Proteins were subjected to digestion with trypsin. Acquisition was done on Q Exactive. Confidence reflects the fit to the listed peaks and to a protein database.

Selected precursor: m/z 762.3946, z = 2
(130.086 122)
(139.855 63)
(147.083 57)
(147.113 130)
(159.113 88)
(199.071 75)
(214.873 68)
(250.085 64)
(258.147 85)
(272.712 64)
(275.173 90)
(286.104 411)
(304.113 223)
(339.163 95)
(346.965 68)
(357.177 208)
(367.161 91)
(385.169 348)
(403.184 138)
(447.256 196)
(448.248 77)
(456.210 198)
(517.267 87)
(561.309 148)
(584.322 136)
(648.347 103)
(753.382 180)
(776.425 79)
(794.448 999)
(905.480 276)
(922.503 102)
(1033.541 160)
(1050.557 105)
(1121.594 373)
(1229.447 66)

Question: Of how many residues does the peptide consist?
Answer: 14 residues long.

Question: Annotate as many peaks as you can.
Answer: 130.086 -> y(1)-NH3 | 147.113 -> y(1) | 199.071 -> b(2)-H2O | 258.147 -> y(2)-NH3 | 275.173 -> y(2) | 286.104 -> b(3)-H2O | 304.113 -> b(3) | 385.169 -> b(4)-H2O | 403.184 -> b(4) | 447.256 -> y(4) | 456.210 -> b(5)-H2O | 517.267 -> y(9)-NH3²⁺ | 561.309 -> y(10)²⁺ | 584.322 -> y(5) | 648.347 -> internal-PLHTAQ | 753.382 -> parent-H2O²⁺ | 794.448 -> y(7) | 905.480 -> y(8)-NH3 | 922.503 -> y(8) | 1033.541 -> y(9)-NH3 | 1050.557 -> y(9) | 1121.594 -> y(10)

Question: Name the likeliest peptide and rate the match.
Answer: ESSVAQQPLHTAQK
Confidence: 99%

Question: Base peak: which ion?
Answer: At m/z 794.448: y(7), corresponding to the last 7 residues (PLHTAQK), charge 1+.